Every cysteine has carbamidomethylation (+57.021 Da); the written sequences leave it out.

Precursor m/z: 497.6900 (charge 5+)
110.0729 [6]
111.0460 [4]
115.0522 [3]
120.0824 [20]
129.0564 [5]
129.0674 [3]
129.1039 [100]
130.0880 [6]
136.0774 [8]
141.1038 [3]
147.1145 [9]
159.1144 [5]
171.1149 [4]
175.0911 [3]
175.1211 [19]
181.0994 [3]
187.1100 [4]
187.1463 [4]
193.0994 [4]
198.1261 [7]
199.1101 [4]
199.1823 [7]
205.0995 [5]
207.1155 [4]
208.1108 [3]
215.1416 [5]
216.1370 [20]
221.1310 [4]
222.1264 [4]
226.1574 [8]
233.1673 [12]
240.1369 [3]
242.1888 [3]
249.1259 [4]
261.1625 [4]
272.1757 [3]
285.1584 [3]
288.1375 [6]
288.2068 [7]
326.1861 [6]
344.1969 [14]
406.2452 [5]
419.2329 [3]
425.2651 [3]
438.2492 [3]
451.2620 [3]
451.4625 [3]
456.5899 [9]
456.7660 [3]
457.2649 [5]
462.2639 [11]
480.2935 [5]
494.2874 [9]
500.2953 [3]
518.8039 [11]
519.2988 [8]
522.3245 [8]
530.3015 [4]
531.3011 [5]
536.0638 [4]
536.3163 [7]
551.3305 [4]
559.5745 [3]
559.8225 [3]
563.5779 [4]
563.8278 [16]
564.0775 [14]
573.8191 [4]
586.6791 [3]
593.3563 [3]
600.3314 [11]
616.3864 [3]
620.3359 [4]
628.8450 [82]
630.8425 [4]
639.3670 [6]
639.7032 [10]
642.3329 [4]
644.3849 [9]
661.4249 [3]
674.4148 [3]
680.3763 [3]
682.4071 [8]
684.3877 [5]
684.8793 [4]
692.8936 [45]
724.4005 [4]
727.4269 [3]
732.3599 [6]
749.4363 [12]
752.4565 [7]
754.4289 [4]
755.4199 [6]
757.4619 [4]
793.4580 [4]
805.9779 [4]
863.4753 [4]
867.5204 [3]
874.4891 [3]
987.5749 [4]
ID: SKQPKGTFLIKGYGVRMAPHLR (0.99)
Molecular formula: C113H186N34O27S; Taxon: Homo sapiens; Measured neutral mass: 2483.414 Da
Peak assignments:
mz,ion
110.0729,immonium H
120.0824,immonium F
136.0774,immonium Y
175.1211,y1
198.1261,b2-H2O
199.1101,b2-NH3
216.1370,b2
221.1310,b4(2+)
226.1574,int. PK
233.1673,int. FL-CO
242.1888,int. IK
249.1259,int. TF
261.1625,int. FL
288.2068,y2
326.1861,b3-H2O
344.1969,b3
419.2329,int. GTFL
425.2651,y3
462.2639,y12(3+)
494.2874,b9(2+)
518.8039,y9(2+)
522.3245,y4
531.3011,int. PKGTF
586.6791,y15(3+)
593.3563,y5
600.3314,y10(2+)
620.3359,y11-NH3(2+)
628.8450,y11(2+)
639.3670,y17(3+)
639.7032,y17(3+) 13C
644.3849,int. PKGTFL
692.8936,y12(2+)
724.4005,y6
749.4363,y13(2+)
805.9779,y14(2+)
863.4753,y7-NH3
874.4891,b8
987.5749,b9

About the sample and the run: Sampled organism(s): Homo sapiens. The digesting enzyme was trypsin. Fragmentation was carried out by HCD.